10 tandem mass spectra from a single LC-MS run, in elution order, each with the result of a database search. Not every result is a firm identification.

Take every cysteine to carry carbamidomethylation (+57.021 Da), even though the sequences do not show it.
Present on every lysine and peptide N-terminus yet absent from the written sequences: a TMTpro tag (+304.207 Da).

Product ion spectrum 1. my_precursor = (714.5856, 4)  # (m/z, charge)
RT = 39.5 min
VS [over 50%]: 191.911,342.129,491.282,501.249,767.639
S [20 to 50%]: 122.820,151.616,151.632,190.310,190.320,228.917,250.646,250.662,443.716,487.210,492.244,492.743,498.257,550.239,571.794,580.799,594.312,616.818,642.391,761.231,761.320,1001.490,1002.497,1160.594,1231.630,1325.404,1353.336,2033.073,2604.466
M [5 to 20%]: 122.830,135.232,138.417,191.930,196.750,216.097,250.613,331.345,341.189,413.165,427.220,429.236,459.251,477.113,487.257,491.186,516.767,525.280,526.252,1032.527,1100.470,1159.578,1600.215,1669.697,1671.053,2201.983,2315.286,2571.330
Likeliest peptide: HSLSSESQAPEDIAPPGSS(ph)PHANR (more likely than not) / HSLSSESQAPEDIAPPGS(ph)SPHANR (less likely)
Assigned peaks (best match): internal PED 342.129, internal APED 413.165, y10-H3PO4²⁺ 501.249, b7²⁺ 516.767, internal PEDIA 526.252, y10²⁺ 550.239, b8-H2O²⁺ 571.794, b8²⁺ 580.799, y5 594.312, b3 642.391, y6 761.320, y10-H3PO4 1001.490, b7 1032.527, b8 1160.594, b9 1231.630

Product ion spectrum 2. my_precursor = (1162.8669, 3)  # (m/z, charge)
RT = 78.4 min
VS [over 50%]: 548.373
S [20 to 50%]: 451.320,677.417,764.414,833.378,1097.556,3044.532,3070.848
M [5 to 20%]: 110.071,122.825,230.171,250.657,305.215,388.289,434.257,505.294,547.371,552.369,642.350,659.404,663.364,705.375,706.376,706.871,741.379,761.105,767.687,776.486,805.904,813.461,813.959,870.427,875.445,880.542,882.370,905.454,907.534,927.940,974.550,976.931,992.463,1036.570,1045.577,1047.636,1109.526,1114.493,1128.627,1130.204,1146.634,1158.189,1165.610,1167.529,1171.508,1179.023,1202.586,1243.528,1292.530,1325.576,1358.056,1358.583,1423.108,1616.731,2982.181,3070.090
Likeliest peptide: AEPHS(ph)EDDSRDAS(ph)PPEPASPTIGLDK (about even) / AEPHSEDDS(ph)RDAS(ph)PPEPASPTIGLDK (less likely) / AEPHS(ph)EDDS(ph)RDASPPEPASPTIGLDK (less likely)
Assigned peaks (best match): imm(H) 110.071, intact tag 305.215, y1 451.320, b2 505.294, y13²⁺ 813.461, y13²⁺ M+1 813.959, b13-H3PO4²⁺ 882.370, y7 1047.636, prec-H3PO4³⁺ 1130.204, b8-H3PO4 1167.529, b19-H3PO4²⁺ 1171.508

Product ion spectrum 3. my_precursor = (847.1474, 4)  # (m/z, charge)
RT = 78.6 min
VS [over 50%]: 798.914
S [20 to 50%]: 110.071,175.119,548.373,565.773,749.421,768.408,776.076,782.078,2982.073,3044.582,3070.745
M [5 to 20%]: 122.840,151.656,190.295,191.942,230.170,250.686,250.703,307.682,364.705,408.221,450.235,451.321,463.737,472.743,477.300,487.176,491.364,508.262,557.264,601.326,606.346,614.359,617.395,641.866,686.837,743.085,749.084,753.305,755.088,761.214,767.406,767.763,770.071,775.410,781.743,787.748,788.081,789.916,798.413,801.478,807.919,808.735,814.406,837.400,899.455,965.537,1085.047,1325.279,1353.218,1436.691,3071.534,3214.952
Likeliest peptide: TAHNSEADLEESFNEHELEPSS(ph)PK (highly likely) / TAHNSEADLEESFNEHELEPS(ph)SPK (less likely)
Formula: C129[13C]14H220N33[15N]4O55P; Order taken from the database: T1-A2, L9-E10, E11-E19, P20-S22
Assigned peaks (best match): imm(H) 110.071, b3²⁺ 307.682, b4²⁺ 364.705, b5²⁺ 408.221, y5²⁺ 450.235, y1 451.321, b6-H2O²⁺ 463.737, b6²⁺ 472.743, b2 477.300, b7²⁺ 508.262, y2 548.373, b8-NH3²⁺ 557.264, b8²⁺ 565.773, b3 614.359, y3-H3PO4 617.395, b10²⁺ 686.837, b5-NH3 798.413, y5-H3PO4 801.478, y5 899.455

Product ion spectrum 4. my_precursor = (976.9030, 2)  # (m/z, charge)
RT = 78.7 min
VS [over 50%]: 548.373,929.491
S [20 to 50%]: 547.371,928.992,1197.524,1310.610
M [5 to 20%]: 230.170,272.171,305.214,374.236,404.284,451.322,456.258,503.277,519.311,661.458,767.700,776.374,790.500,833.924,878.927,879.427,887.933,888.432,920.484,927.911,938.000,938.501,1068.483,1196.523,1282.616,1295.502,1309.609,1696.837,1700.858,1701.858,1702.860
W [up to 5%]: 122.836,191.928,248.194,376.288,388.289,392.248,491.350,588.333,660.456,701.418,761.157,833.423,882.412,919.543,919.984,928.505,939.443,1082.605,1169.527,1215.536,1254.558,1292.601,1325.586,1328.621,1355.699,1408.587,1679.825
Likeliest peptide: VDS(ph)LGGPCCS(ph)PSPR (highly likely)
Formula: C67[13C]7H124N20[15N]2O31P2S2; Order taken from the database: S3-S10, P11-S12, P13-R14
Assigned peaks: y2 272.171, intact tag 305.214, a1 376.288, b1 404.284, y4 456.258, b2 519.311, b3-H3PO4 588.333, b4-H3PO4 701.418, prec-H3PO4²⁺ 927.911, y11-H3PO4 1169.527

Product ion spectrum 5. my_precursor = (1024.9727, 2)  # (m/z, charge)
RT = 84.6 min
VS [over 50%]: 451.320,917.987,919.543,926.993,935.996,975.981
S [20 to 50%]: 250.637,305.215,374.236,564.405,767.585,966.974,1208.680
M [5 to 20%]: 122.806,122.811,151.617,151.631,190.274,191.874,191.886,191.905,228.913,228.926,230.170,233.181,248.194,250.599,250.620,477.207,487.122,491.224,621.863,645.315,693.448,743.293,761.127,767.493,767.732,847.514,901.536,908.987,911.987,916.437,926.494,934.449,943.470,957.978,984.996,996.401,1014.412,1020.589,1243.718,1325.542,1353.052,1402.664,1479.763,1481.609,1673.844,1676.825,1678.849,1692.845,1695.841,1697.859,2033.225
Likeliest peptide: S(ph)SS(ph)DTSTPEELK (about even) / S(ph)S(ph)SDTSTPEELK (about even)
Assigned peaks (best match): intact tag 305.215, y1 451.320, y2 564.405, y3 693.448, b4-H3PO4 743.293, y5-H2O 901.536, y5 919.543, prec-H3PO4²⁺ 975.981, y6 1020.589, y8 1208.680, y11-H3PO4 1479.763

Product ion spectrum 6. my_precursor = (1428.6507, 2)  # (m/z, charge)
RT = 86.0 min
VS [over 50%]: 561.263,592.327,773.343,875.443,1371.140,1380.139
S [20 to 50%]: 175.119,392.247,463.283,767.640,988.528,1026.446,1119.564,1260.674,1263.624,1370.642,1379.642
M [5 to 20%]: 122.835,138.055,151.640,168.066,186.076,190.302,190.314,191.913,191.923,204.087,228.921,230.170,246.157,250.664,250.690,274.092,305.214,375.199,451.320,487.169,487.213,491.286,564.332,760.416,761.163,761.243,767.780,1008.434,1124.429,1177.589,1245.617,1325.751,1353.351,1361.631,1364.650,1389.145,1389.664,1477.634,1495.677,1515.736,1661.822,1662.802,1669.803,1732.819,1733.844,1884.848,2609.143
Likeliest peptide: SAEPADLMGSPTAEAPSS(ph)PDGEEAR (highly likely)
Formula: C108[13C]7H184N29[15N]2O49PS; Order taken from the database: P4-A5, G9-S10, P11-A15, P16-S18, P19-D20, G21-E22
Assigned peaks: y1 175.119, y2 246.157, intact tag 305.214, y3 375.199, b1 392.247, b2 463.283, y4-NH3 487.213, y5 561.263, a3 564.332, b3 592.327, b5 760.416, y7 773.343, b6 875.443, b7 988.528, y10-H3PO4 1026.446, b8 1119.564, y10 1124.429, b10-H2O 1245.617, b10 1263.624, prec-H3PO4²⁺ 1379.642, prec-H3PO4²⁺ M+1 1380.139, y15-H3PO4 1495.677

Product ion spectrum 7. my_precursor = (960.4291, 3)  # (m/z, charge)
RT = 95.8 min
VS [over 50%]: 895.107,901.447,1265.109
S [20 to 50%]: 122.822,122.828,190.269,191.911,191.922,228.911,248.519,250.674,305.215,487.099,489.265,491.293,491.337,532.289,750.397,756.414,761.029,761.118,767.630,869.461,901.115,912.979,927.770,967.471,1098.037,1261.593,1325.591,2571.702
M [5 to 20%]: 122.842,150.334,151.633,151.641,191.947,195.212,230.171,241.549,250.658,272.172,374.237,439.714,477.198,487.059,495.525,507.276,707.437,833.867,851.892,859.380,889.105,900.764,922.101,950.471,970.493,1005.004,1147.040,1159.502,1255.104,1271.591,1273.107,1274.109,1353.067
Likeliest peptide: S(ph)DGES(ph)DSPEKEAEFAPYPR (highly likely)
Formula: C106[13C]14H183N25[15N]4O48P2; Order taken from the database: S1-S5, P8-E9, K10-E11, A12-E13, F14-A15, P16-Y17
Assigned peaks: y2 272.172, intact tag 305.215, internal EAEF 477.198, b2-H3PO4 489.265, y4 532.289, y6 750.397, y10²⁺ 756.414, b10-H3PO4²⁺ 851.892, y12²⁺ 869.461, y13²⁺ 912.979, prec-H3PO4³⁺ 927.770, y8 950.471, y14²⁺ 970.493, y15-H3PO4²⁺ 1005.004, y17-H3PO4²⁺ 1098.037, b18²⁺ 1353.067

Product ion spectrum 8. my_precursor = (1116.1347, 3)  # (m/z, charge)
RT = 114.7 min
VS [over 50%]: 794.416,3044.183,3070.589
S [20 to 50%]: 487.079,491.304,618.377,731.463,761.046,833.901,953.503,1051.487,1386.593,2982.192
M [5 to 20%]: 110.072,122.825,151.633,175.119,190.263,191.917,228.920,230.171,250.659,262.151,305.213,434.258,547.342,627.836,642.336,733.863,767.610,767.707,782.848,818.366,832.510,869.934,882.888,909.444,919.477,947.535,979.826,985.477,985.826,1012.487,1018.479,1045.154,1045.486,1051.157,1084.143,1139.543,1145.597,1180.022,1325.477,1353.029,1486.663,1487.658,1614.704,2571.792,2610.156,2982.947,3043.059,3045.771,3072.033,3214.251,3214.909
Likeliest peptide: ELAITDS(ph)EHS(ph)DAEVSCTENGTFNLSR (highly likely)
Formula: C125[13C]7H211N35[15N]2O58P2S; Order taken from the database: S7-N19, G20-L24
Assigned peaks: imm(H) 110.072, y1 175.119, y2 262.151, intact tag 305.213, b1 434.258, b2 547.342, b3 618.377, b4 731.463, b11-H3PO4²⁺ 782.848, y7 794.416, b12-H3PO4²⁺ 818.366, b5 832.510, b13-H3PO4²⁺ 882.888, b6 947.535, b8-H3PO4 1145.597

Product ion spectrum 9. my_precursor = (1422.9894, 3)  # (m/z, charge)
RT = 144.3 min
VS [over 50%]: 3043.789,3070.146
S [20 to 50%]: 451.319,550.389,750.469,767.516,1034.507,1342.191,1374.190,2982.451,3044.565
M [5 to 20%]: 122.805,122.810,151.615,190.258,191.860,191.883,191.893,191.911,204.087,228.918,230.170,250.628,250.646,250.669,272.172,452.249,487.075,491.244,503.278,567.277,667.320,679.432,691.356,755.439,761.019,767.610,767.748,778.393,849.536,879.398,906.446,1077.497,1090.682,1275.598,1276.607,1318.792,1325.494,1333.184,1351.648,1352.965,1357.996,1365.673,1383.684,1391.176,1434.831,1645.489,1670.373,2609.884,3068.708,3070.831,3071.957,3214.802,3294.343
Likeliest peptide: QEESQQPLT(ph)DLSPAGVTVLGAFGDS(ph)PTPTPDHEEPR (less likely) / QEESQQPLTDLS(ph)PAGVTVLGAFGDS(ph)PTPTPDHEEPR (less likely) / QEESQQPLT(ph)DLS(ph)PAGVTVLGAFGDSPTPTPDHEEPR (less likely)
Assigned peaks (best match): y2 272.172, y5 667.320, b3 691.356, b4 778.393, y7 879.398, b5 906.446, b6 1034.507, y9 1077.497, y11 1275.598, y11 M+1 1276.607

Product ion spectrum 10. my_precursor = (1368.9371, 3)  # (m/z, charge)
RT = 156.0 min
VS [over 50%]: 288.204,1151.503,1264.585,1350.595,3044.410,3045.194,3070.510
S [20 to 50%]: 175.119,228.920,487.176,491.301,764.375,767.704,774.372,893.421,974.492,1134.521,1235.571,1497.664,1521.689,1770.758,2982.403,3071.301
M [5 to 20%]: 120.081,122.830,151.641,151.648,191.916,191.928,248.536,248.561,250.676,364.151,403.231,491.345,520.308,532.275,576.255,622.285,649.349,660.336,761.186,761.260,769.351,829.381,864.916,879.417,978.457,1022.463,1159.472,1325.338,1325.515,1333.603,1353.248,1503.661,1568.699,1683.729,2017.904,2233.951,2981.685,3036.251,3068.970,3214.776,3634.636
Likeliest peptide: SQEDEEEISTS(ph)PGVSEFVSDAFDTCSLNQEDLR (more likely than not) / SQEDEEEIS(ph)TSPGVSEFVSDAFDTCSLNQEDLR (less likely) / SQEDEEEIST(ph)SPGVSEFVSDAFDTCSLNQEDLR (less likely) / SQEDEEEISTSPGVS(ph)EFVSDAFDTCSLNQEDLR (less likely)
Assigned peaks (best match): imm(F) 120.081, y1 175.119, y2 288.204, internal SEF 364.151, y3 403.231, internal NQED 487.176, b2 520.308, y4 532.275, b3 649.349, y5 660.336, b4 764.375, y6 774.372, b5 893.421, y8 974.492, b6 1022.463, y9 1134.521, b7 1151.503, y10 1235.571, b8 1264.585, b9-H2O 1333.603, y11 1350.595, y12 1497.664, b11-H3PO4 1521.689, y13 1568.699, y14 1683.729, y15 1770.758

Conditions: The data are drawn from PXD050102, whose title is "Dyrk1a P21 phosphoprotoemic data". Sample species: Mus musculus. Conditions of this sample: material: whole brain; time: postnatal day 21; extract: phosphopeptide immunoaffinity enrichment. The proteins had been digested by trypsin. Measured on Orbitrap Fusion (HCD).